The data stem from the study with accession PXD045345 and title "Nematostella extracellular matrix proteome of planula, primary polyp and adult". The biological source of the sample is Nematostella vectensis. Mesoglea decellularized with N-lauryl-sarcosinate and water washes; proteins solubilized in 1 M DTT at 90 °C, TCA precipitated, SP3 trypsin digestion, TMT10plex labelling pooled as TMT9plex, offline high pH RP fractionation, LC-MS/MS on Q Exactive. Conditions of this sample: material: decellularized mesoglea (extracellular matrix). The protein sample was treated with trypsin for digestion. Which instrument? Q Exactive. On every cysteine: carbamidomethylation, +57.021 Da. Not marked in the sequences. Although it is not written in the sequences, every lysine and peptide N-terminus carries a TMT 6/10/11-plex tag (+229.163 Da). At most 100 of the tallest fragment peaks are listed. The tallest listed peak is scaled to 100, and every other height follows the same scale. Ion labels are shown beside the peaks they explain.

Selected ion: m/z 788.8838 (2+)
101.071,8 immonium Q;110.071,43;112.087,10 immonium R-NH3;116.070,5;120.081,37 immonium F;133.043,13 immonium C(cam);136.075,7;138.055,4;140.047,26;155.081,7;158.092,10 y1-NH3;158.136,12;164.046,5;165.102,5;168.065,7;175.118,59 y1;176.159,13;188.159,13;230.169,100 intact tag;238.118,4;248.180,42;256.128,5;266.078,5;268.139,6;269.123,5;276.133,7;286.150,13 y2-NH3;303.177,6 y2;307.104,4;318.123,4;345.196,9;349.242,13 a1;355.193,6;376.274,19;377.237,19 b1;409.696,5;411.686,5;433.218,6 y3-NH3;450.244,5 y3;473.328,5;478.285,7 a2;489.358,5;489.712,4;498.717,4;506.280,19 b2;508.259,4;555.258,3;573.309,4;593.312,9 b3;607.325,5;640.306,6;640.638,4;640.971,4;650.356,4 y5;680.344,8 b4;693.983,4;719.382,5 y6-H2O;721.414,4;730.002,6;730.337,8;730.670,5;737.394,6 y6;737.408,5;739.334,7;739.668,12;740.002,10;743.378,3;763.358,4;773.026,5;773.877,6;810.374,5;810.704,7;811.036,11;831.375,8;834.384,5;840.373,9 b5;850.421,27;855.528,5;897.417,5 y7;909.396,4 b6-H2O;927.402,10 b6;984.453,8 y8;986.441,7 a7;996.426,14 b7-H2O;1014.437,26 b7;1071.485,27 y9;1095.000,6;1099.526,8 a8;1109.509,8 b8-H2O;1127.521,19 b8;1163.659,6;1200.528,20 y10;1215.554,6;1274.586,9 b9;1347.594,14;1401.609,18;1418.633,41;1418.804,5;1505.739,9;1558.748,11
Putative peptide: FESSCSSLFQR
Reliability: 99%
Chemical formula: C65[13C]4H106N17[15N]O22S | Calculated monoisotopic mass: 1575.7554 Da | Intensity explained: 48% | Bonds covered: 10 of 10 | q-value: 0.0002 | Protein: Heat shock 70 kDa protein 14 (NEMVEDRAFT_v1g79267, A7RF55) | Location: 297-307 | Protein's organism: Nematostella vectensis | Observed mass: 1575.753 Da